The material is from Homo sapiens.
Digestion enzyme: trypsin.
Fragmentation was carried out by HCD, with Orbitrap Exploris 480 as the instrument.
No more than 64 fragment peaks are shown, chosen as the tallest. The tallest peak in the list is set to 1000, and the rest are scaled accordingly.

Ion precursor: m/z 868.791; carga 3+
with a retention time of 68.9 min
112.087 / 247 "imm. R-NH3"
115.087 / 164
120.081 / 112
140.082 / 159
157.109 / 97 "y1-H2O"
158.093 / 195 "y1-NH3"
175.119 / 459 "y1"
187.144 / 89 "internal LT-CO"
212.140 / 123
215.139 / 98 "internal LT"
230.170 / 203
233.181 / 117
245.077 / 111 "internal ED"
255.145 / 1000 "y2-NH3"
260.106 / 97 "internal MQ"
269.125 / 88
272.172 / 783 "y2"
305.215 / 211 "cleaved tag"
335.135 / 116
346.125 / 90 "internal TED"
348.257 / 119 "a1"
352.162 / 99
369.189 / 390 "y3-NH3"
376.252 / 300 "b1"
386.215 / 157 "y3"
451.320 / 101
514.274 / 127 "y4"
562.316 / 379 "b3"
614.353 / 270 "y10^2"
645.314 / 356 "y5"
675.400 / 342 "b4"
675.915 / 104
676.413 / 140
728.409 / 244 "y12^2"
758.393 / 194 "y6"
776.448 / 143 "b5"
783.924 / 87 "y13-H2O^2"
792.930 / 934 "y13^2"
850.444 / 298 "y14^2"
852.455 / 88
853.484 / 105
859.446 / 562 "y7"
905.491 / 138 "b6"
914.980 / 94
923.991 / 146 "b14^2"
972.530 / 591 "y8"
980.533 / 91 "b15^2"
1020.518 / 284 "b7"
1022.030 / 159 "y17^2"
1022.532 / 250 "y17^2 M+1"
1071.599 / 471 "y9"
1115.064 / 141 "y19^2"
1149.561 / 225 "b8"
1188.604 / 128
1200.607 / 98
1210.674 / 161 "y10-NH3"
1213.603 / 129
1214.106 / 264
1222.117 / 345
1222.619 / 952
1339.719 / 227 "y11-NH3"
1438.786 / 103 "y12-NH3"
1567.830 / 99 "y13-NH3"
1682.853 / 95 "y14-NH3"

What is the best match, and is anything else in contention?
1. [+304.2071]-AGELTEDEVERVITIMQNPR (0.99)